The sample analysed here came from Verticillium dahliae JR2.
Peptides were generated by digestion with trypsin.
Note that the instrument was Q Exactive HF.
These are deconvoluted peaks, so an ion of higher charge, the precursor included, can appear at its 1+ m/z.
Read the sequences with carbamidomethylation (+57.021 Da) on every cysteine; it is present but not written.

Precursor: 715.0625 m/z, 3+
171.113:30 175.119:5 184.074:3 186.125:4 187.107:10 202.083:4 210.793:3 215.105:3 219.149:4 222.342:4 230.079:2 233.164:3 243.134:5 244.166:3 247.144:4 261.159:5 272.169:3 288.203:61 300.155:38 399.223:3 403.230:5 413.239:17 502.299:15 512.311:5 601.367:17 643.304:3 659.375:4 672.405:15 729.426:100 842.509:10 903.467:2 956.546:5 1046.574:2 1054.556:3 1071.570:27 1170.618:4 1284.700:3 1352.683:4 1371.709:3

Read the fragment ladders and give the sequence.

For precursor m/z 715.0625 and charge 3+: neutral mass 2142.166 Da.

y series, C-terminal residue first, counted from water plus a proton (19.018):
y1 175.119: +156.101 = R
y2 288.203: +113.084 = L/I
y3 403.230: +115.027 = D
y4 502.299: +99.069 = V
y5 601.367: +99.068 = V
y6 672.405: +71.038 = A
y7 729.426: +57.021 = G
y8 842.509: +113.083 = L/I
y9 956.546: +114.037 = N
y10 1071.570: +115.024 = D
y12 1284.700: +213.130 = a gap (could be G + R, or N + V, in either order)
Mass difference, last y ion to MH+: 858.47 = an unresolved gap

b ladder from the N-terminus, baseline proton = 1.007:
b2 171.113: +170.106 = a gap (could be A + V, or G + L/I, in either order)
b3 300.155: +129.042 = E
b4 413.239: +113.084 = L/I
b5 512.311: +99.072 = V
b6 659.375: +147.064 = F

From b 659.375, y 1284.700 and the neutral mass: 200.11 = a gap (could be L/I + S, or T + V, in either order)

Combined: (170.106 Da)ELVF(200.11 Da)(213.130 Da)DNLGAVVDLR. These steps give only the mass of each gap. Each L may be isoleucine.

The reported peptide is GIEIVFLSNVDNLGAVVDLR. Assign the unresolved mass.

- GI: calculated 170.106, observed 170.106
- LS: calculated 200.116, observed 200.11
- NV: calculated 213.111, observed 213.130
Total: 2142.168 Da calculated, 2142.166 Da from the precursor.

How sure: 99%
Labelled peaks: 171.113 -> b2, 175.119 -> y1, 187.107 -> int(VD-28), 202.083 -> int(SN), 215.105 -> int(VD), 219.149 -> int(VF-28), 230.079 -> int(DN), 233.164 -> int(FL-28), 243.134 -> int(IE), 247.144 -> int(VF), 261.159 -> int(FL), 288.203 -> y2, 300.155 -> b3, 403.230 -> y3, 413.239 -> b4, 502.299 -> y4, 512.311 -> b5, 601.367 -> y5, 659.375 -> b6, 672.405 -> y6, 729.426 -> y7, 842.509 -> y8, 956.546 -> y9, 1054.556 -> y10-17, 1071.570 -> y10, 1284.700 -> y12, 1371.709 -> y13